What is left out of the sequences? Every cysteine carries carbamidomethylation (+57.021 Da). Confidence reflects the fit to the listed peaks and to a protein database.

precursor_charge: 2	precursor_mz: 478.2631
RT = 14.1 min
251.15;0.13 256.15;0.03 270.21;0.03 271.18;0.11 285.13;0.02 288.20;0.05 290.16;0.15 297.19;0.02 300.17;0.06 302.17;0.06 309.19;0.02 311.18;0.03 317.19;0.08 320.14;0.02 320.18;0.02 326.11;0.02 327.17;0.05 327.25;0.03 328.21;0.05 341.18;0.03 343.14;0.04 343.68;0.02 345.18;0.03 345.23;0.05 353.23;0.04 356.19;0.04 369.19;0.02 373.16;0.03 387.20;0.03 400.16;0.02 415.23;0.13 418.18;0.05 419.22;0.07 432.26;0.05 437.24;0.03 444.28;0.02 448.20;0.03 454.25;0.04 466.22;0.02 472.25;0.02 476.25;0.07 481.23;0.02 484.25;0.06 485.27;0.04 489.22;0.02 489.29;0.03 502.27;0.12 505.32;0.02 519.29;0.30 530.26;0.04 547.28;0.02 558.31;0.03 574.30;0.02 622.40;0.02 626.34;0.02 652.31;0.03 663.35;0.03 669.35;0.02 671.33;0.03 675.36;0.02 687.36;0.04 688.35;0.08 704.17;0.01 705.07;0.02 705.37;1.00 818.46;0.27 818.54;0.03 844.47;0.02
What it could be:
  HIWSSGIR (confidence 0.99)
PTMs: none
Chemical formula: C43H66N14O11
Precursor mass error: +8.5 ppm
Explained intensity: 60%
Bonds covered: 6 of 7
Taxon: Hordeum vulgare
Residues the ladder does not order: I7-R8
Assigned peaks: 251.15 -> b2, 271.18 -> y2-NH3, 288.20 -> y2, 300.17 -> int IW, 345.18 -> int SSGI, 345.23 -> y3, 415.23 -> y4-NH3, 419.22 -> b3-H2O, 432.26 -> y4, 437.24 -> b3, 502.27 -> y5-NH3, 519.29 -> y5, 687.36 -> y6-H2O, 688.35 -> y6-NH3, 705.37 -> y6, 818.46 -> y7

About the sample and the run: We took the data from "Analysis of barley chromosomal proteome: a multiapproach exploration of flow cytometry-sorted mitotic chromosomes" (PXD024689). The sample was prepared from Hordeum vulgare. The sample: strain: Morex. Digestion of the proteins employed trypsin. Note that the instrument was maXis.